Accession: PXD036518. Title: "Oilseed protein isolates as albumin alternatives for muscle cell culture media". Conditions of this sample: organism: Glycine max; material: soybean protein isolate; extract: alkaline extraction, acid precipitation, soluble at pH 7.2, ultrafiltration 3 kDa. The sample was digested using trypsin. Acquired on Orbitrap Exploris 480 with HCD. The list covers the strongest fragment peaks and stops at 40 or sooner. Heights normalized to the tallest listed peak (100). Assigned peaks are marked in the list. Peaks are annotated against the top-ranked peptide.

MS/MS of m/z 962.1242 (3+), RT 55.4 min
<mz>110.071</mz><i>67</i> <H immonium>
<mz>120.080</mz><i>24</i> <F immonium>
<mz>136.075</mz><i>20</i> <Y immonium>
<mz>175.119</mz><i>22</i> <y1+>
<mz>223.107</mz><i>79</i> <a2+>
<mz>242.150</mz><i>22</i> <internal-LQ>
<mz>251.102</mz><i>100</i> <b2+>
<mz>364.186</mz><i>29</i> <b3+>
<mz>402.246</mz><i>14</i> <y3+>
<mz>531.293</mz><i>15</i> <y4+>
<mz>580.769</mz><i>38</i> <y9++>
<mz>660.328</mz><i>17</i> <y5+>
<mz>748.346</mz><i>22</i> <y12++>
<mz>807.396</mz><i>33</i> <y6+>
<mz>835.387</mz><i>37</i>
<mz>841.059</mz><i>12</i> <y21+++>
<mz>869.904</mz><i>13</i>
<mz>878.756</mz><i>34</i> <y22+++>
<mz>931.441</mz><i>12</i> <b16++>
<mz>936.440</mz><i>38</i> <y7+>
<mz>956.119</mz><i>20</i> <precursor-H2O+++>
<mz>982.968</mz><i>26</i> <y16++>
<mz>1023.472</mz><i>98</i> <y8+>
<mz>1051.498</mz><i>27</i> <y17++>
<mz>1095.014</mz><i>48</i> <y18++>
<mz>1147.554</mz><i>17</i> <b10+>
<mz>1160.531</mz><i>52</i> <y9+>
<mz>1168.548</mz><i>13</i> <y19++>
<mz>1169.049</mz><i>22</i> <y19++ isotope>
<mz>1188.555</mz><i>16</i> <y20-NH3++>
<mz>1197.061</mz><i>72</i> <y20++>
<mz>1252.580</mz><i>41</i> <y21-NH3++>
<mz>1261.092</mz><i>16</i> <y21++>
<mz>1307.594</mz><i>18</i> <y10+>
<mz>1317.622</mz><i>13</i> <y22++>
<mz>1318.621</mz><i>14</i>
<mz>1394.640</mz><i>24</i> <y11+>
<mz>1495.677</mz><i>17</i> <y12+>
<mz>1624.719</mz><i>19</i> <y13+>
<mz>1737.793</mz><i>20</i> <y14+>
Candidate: SYLQGFSHNILETSFHSEFEEINR
Assignment confidence: very high, 99%
Not ruled out: nothing close
Elemental formula: C129H186N34O42
Bond coverage: 20 of 23
Observed mass: 2883.351 Da
Peptide ends: one end was not made by the enzyme